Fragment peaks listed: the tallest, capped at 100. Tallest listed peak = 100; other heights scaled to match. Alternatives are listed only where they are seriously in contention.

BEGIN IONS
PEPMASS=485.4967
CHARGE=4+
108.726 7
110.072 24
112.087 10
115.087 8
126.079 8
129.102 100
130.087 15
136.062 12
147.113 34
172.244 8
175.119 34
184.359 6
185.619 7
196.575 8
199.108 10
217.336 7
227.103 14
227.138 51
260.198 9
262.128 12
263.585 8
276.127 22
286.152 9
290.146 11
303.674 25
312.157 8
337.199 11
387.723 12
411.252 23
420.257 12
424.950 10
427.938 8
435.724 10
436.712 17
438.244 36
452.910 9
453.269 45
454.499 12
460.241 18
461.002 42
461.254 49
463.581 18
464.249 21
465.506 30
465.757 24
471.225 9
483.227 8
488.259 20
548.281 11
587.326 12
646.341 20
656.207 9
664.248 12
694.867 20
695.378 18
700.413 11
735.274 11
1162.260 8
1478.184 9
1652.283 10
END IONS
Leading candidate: no reliable match
Observed mass: 1937.958 Da

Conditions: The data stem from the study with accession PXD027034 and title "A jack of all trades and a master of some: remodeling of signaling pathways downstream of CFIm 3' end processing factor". organism=Homo sapiens. Recorded for this sample: material: cultured cells (cell line). The experiment used Q Exactive HF as its mass spectrometer.